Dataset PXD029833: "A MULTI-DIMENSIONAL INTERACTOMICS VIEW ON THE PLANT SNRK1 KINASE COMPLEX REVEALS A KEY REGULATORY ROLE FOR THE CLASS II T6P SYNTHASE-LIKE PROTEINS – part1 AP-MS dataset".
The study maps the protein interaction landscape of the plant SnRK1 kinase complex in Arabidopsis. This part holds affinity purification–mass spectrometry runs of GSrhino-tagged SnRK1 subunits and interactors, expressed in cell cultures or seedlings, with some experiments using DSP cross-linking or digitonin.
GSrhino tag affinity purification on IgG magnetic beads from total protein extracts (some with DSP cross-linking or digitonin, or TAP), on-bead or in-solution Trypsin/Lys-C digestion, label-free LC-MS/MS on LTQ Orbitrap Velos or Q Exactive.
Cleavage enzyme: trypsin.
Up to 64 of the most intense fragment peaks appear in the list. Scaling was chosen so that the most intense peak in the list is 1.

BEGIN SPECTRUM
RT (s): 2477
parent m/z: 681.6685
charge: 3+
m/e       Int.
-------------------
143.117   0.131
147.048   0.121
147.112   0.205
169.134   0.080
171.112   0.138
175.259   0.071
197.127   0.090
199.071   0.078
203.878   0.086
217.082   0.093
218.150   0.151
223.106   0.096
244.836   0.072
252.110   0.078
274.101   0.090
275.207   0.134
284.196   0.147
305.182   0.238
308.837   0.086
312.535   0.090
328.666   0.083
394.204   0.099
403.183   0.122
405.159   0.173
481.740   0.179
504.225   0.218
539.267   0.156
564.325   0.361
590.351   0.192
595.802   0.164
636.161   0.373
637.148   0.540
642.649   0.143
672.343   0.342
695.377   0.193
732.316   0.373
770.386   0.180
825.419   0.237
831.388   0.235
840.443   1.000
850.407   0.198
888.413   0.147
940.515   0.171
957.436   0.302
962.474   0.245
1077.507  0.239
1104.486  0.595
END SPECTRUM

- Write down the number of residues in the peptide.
  Residues: 18.

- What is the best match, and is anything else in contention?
  VPFC(+57.02)PMVGSEVYSSEVKK
Certainty: confident, 99%

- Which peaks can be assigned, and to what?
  {"147.112": "y1+", "169.134": "a2+", "197.127": "b2+", "199.071": "int(SE-H2O)", "217.082": "int(SE)", "274.101": "int(GSE)", "275.207": "y2+", "403.183": "int(SSEV)", "405.159": "int(PFC(+57.02))", "504.225": "b4+", "590.351": "y5+", "732.316": "b6+", "770.386": "y14++", "831.388": "b7+", "840.443": "y7+", "850.407": "y15++", "888.413": "b8+", "957.436": "b9-H2O+", "1104.486": "b10+"}
Probable second peptide in the scan: GLINHMLFESAK, 2+, precursor 680.36. Ions: b2+ 171.112, y2+ 218.150, b3+ 284.196, y3+ 305.182, y7+ 825.419, y8+ 962.474